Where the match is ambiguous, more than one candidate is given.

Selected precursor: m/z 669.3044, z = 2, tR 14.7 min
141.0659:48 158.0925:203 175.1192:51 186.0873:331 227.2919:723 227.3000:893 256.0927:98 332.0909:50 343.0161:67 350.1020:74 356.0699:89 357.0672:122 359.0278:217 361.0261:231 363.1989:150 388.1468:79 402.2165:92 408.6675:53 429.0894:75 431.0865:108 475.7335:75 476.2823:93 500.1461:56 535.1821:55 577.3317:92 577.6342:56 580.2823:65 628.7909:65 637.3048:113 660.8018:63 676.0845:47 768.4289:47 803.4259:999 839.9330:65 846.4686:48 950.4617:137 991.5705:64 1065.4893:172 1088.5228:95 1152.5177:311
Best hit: NASDM[Oxidation]PETITSR
Confidence in the match: near certain, 99%
Not ruled out: nothing close
Modified residues: oxidation on M5 | Monoisotopic mass: 1336.5929 Da | Intensity explained: 51% | Backbone bonds with an ion: 8 of 11 | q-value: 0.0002 | Protein match: Signal peptide peptidase (HM13, Q8TCT9) | Protein's organism: Homo sapiens | Neutral mass: 1336.594 Da | Order taken from the database: N1-A2, P6-E7, T10-S11
Assigned peaks:
803.43,y7
186.09,b2
1152.52,y10
158.09,a2
1065.49,y9
363.20,y3
950.46,y8
637.30,precursor-CH4SO++
256.09,b3-NH3
1088.52,y10-CH4SO
476.28,y4
402.22,y7++
577.33,y5
388.15,b4
475.73,y8++
350.10,SDM[Oxidation] internal
535.18,b5
175.12,y1
332.09,SDM[Oxidation]-H2O internal

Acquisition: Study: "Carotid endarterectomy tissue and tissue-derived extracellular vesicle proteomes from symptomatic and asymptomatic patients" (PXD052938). Sample species: Homo sapiens. Protein digestion was performed with trypsin. Fragmentation: HCD; instrument: Orbitrap Exploris 480.